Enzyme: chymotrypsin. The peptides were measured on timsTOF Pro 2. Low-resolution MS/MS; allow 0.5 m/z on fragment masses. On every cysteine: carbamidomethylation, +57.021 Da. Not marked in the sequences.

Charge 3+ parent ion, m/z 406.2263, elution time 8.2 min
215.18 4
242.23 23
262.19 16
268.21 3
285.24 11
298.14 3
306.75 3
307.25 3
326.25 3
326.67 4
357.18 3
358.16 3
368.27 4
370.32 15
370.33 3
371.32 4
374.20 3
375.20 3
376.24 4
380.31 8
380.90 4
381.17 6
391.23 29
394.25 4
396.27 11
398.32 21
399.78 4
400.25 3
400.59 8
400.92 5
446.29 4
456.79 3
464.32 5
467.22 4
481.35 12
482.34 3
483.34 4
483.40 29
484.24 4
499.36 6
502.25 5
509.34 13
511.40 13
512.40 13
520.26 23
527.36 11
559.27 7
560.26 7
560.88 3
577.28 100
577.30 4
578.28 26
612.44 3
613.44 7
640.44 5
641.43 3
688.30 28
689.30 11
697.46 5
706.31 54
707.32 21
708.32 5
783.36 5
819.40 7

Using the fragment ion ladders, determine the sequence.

Precursor record: m/z 406.2263 | charge 3+ | neutral mass 1215.657 Da.

y series, read from the C-terminus, beginning at water plus a proton (19.018):
y2 262.19: +243.17 = a gap that could be D + K/Q, or E + N, or G + W, or R + S
y3 391.23: +129.04 = E
y4 520.26: +129.03 = E
y5 577.28: +57.02 = G
y6 706.31: +129.03 = E
y7 819.40: +113.09 = L/I
Beyond the last y ion, up to the whole peptide (MH+): 397.26 = unidentified residues

The b series goes from the N-terminus, and its starting value is a proton (1.007):
b2 285.24: +284.23 = a gap that could be F + H, or H + M(+15.99), or K/Q + R
b3 398.32: +113.08 = L/I
b4 511.40: +113.08 = L/I
b5 640.44: +129.04 = E
b6 697.46: +57.02 = G

The steps fix <gap 284.23>LLEGEE<gap 243.17>, where a mass stands for residues that they leave open. L is written for L/I.

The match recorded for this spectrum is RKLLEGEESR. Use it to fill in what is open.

The gap of 284.23 is RK, calculated 284.196.
The gap of 243.17 is SR, calculated 243.133.
Whole peptide: calculated 1215.657 Da, measured 1215.657.

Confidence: 0.99
Fragment assignments:
- y2, 262.19
- y3, 391.23
- y4, 520.26
- y5, 577.28
- y6, 706.31
- y7, 819.40
- b2, 285.24
- b3, 398.32
- b4, 511.40
- b5, 640.44
- b6, 697.46
- y3-NH3, 374.20
- y4-H2O, 502.25
- y6-H2O, 688.30
- b2-NH3, 268.21
- b3-H2O, 380.31
- a3, 370.32
- a4, 483.40
- parent-H2O^3+, 400.59
- b5 isotope, 641.43
- y6-H2O isotope, 689.30
- y6 isotope, 707.32